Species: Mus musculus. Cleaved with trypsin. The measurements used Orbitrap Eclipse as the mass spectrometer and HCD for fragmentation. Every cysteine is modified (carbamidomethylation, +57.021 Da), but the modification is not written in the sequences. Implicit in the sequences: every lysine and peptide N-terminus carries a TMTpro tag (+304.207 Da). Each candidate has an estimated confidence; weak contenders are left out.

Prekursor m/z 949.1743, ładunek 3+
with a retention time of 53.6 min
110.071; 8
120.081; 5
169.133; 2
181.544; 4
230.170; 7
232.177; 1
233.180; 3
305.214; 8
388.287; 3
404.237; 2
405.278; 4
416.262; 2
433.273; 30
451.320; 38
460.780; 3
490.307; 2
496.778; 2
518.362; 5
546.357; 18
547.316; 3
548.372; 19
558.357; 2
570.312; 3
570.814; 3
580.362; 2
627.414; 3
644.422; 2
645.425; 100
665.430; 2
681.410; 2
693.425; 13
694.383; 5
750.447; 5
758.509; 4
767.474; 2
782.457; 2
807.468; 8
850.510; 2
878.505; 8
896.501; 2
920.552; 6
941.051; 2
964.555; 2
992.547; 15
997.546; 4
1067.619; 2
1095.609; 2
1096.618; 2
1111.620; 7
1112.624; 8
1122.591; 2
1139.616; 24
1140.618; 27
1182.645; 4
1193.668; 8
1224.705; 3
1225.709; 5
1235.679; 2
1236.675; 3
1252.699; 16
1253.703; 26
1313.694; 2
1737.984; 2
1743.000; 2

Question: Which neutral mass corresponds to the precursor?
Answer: 2844.501 Da, from (m/z − 1.00728) × 3.

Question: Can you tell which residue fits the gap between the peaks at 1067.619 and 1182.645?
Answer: The spacing of 115.026 matches aspartate (D), whose residue mass is 115.027.

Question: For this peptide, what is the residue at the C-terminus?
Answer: Lysine, K.

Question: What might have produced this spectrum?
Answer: QNFLLFDMTTHPVTNTTEK (confident)

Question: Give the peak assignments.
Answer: 110.071 is immonium H; 120.081 is immonium F; 305.214 is whole tag; 405.278 is a1; 433.273 is b1; 451.320 is y1; 547.316 is b2; 580.362 is y2; 681.410 is y3; 694.383 is b3; 782.457 is y4; 807.468 is b4; 896.501 is y5; 920.552 is b5; 997.546 is y6; 1067.619 is b6; 1096.618 is y7; 1182.645 is b7; 1193.668 is y8; 1313.694 is b8

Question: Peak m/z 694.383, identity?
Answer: The signal at m/z 694.383 corresponds to b3, namely the first 3 residues (QNF), charge 1+.

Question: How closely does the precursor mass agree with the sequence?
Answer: From the calculated m/z, 949.1732, an error of +1.2 ppm follows.

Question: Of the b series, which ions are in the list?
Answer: b1, b2, b3, b4, b5, b6, b7 and b8.

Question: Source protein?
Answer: Golgi phosphoprotein 3-like (Golph3l, Q8R088), residues 178 to 196.